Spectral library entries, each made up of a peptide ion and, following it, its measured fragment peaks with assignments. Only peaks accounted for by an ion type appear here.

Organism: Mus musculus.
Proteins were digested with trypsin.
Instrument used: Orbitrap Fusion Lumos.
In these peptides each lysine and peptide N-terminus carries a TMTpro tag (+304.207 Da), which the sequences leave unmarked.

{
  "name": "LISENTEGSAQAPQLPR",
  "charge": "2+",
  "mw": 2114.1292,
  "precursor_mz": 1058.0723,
  "productMz": [175.119, 226.118, 255.145, 272.172, 305.214, 339.202, 368.227, 385.255, 390.303, 410.238, 418.298, 503.389, 531.381, 593.340, 610.366, 618.414, 681.403, 747.455, 809.459, 861.497, 880.498, 962.547, 967.536, 1024.551, 1091.587, 1148.608, 1153.591, 1235.636, 1254.642, 1306.670, 1350.662, 1368.682, 1434.732, 1497.726, 1505.776, 1584.754, 1697.839],
  "h": [9, 15, 17, 21, 36, 17, 5, 10, 33, 6, 100, 6, 40, 11, 34, 11, 15, 13, 9, 11, 12, 9, 5, 46, 10, 6, 15, 7, 16, 6, 5, 25, 7, 11, 10, 58, 38],
  "annotation": ["y1+", "internal PQ", "y2-NH3+", "y2+", "whole tag", "internal PQL", "y3-NH3+", "y3+", "a1+", "internal APQL", "b1+", "a2+", "b2+", "y5-NH3+", "y5+", "b3+", "y6+", "b4+", "y7+", "b5+", "y8+", "b6+", "y9+", "y10+", "b7+", "b8+", "y11+", "b9+", "y12+", "b10+", "y13-H2O+", "y13+", "b11+", "y14+", "b12+", "y15+", "y16+"]
}
ID confidence: very strong, 99%

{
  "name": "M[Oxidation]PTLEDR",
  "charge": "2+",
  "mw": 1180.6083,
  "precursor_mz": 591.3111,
  "productMz": [158.092, 175.119, 273.119, 290.146, 305.214, 452.250, 532.273, 556.262, 586.352, 616.294, 650.349, 699.435, 713.348, 730.373, 828.479, 892.476, 943.502],
  "h": [9, 100, 12, 67, 11, 22, 10, 6, 19, 6, 5, 15, 9, 44, 27, 5, 32],
  "annotation": ["y1-NH3+", "y1+", "y2-NH3+", "y2+", "whole tag", "b1+", "y4+", "internal PTLED", "b3-CH4SO+", "y5-NH3+", "b3+", "b4-CH4SO+", "y6-NH3+", "y6+", "b5-CH4SO+", "b5+", "b6-CH4SO+"]
}
ID confidence: very strong, 99%

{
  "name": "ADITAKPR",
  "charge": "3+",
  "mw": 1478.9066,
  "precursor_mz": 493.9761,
  "productMz": [158.092, 175.119, 255.145, 272.172, 305.214, 348.256, 376.251, 491.278, 687.398, 687.450, 704.473, 705.409, 718.478, 775.510, 776.446, 859.523, 876.557, 989.640, 1087.647, 1104.667],
  "h": [9, 19, 36, 41, 30, 5, 15, 100, 20, 5, 5, 15, 8, 17, 13, 8, 33, 13, 4, 30],
  "annotation": ["y1-NH3+", "y1+", "y2-NH3+", "y2+", "whole tag", "a1+", "b1+", "b2+", "b4-H2O+", "y3-NH3+", "y3+", "b4+", "internal ITAK", "y4+", "b5+", "y5-NH3+", "y5+", "y6+", "y7-NH3+", "y7+"]
}
ID confidence: very strong, 99%

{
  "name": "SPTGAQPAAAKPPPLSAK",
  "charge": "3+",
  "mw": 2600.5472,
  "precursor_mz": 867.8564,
  "productMz": [195.112, 305.214, 364.251, 392.246, 405.249, 451.319, 455.224, 461.303, 504.346, 522.357, 563.318, 575.380, 590.347, 609.389, 647.367, 690.411, 718.404, 722.472, 743.473, 758.987, 818.466, 819.525, 846.462, 898.565, 916.577, 995.620, 1013.629, 1085.589, 1156.625, 1560.932, 1588.928, 1756.091],
  "h": [2, 30, 5, 31, 3, 16, 4, 2, 4, 8, 3, 3, 7, 16, 7, 3, 14, 4, 16, 2, 6, 26, 38, 2, 64, 2, 100, 10, 10, 11, 37, 4],
  "annotation": ["internal PP", "whole tag", "a1+", "b1+", "internal PPPL", "y1+", "internal PTGAQ", "a2+", "y2-H2O+", "y2+", "internal PPPLSA", "internal AAK", "b3+", "y3+", "b4+", "a5+", "b5+", "y4+", "internal PAAAK", "y9++", "a6+", "y5+", "b6+", "y6-H2O+", "y6+", "y7-H2O+", "y7+", "b9+", "b10+", "a11+", "b11+", "y12+"]
}
ID confidence: very strong, 99%

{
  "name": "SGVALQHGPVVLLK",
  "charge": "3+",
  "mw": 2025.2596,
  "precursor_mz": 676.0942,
  "productMz": [110.071, 155.082, 195.087, 254.149, 296.196, 305.215, 391.210, 449.270, 451.320, 490.281, 520.343, 527.803, 548.337, 564.404, 619.373, 704.457, 732.453, 776.556, 832.518, 860.516, 875.624, 972.678, 997.575, 1029.698, 1166.759, 1222.723, 1250.718, 1349.786],
  "h": [72, 7, 17, 14, 10, 24, 8, 12, 71, 7, 10, 41, 42, 69, 83, 11, 67, 34, 16, 100, 8, 46, 49, 47, 15, 19, 38, 32],
  "annotation": ["imm. H", "internal GP", "internal HG", "internal GPV", "internal PVV", "whole tag", "internal HGPV", "b2+", "y1+", "b7-H2O++", "a3+", "b8++", "b3+", "y2+", "b4+", "y10++", "b5+", "y4+", "a6+", "b6+", "y5+", "y6+", "b7+", "y7+", "y8+", "a10+", "b10+", "b11+"]
}
ID confidence: very strong, 99%